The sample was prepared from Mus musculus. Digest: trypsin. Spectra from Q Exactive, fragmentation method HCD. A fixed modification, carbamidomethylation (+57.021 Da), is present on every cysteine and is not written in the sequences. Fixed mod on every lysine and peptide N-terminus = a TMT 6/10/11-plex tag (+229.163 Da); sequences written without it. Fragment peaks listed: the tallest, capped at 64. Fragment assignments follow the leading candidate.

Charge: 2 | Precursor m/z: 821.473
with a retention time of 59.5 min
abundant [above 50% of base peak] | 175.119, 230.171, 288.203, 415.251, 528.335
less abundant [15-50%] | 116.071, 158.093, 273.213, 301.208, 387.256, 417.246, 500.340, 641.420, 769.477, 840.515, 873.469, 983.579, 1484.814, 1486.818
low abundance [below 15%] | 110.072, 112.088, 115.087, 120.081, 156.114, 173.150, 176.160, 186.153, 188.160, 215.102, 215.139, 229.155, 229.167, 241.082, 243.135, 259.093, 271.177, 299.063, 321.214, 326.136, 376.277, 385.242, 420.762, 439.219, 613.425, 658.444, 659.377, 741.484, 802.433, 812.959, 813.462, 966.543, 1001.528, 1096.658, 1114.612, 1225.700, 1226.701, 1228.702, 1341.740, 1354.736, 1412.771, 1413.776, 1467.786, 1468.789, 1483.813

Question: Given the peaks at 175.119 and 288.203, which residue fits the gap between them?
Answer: The gap equals 113.084 and corresponds to leucine or isoleucine (L/I), which has a residue mass of 113.084.

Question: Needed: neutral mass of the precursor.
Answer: Result 1640.931 Da; calc: (m/z − 1.00728) × 2.

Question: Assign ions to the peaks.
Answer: 175.119 (y1 +R), 288.203 (y2 +L), 417.246 (y3 +E), 659.377 (y5 +IE), 802.433 (y6 +E(+14.02)), 873.469 (y7 +A), 1001.528 (y8 +Q), 1114.612 (y9 +L), 1341.740 (y11 +NL), 301.208 (b1 +A), 415.251 (b2 +N), 528.335 (b3 +L), 641.420 (b4 +L), 769.477 (b5 +Q), 840.515 (b6 +A), 983.579 (b7 +E(+14.02)), 1096.658 (b8 +I), 1225.700 (b9 +E), 1354.736 (b10 +E), 158.093 (y1-NH3), 271.177 (y2-NH3), 966.543 (b7-NH3), 273.213 (a1), 387.256 (a2), 500.340 (a3), 613.425 (a4), 741.484 (a5), 812.959 (p-NH3^2+), 215.102 (int(AE(+14.02))), 215.139 (int(IE-CO)), 241.082 (int(EE-H2O)), 243.135 (int(IE)), 259.093 (int(EE)), 112.088 (Imm-R-NH3), 230.171 (tag ion), 813.462 (p-NH3^2+ isotope), 1226.701 (b9 isotope)

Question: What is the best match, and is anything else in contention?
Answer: ANLLQAE(+14.02)IEELR
ID confidence: probable, 90%